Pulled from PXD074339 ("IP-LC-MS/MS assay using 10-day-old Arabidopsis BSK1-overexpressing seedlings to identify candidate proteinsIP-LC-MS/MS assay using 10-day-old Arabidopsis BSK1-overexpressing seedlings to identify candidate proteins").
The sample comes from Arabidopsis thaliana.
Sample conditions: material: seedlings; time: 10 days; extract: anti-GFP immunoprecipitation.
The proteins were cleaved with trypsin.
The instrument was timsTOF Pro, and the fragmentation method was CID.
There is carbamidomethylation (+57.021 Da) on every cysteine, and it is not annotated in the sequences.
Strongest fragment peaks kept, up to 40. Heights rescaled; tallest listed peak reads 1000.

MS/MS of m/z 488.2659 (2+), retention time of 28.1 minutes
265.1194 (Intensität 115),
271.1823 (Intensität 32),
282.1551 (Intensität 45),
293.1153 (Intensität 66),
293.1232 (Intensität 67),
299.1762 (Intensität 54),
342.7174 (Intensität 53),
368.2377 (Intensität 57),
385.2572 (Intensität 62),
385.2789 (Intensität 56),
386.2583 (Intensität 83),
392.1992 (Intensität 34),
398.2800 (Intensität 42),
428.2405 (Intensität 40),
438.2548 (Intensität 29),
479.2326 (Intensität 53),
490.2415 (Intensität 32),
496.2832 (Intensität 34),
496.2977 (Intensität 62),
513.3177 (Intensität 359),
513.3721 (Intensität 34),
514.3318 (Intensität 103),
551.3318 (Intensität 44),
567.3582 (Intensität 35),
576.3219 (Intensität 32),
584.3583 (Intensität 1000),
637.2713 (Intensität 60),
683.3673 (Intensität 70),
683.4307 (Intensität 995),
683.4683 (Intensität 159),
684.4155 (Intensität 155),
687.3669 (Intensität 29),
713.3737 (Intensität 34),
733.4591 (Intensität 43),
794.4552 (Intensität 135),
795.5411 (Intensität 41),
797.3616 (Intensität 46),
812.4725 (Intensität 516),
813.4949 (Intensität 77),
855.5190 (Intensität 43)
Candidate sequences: {"YEVAQLPR": "confident"}
PTMs: none; Elemental formula: C44H70N12O13; Mass error: -1.3 ppm; Explained intensity: 67%; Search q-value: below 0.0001; Neutral mass: 974.517 Da
Annotation: 385.2572: y3, 513.3177: y4, 584.3583: y5, 683.4307: y6, 812.4725: y7, 293.1153: b2, 368.2377: y3-NH3, 496.2832: y4-NH3, 794.4552: y7-H2O, 265.1194: a2, 299.1762: internal VAQ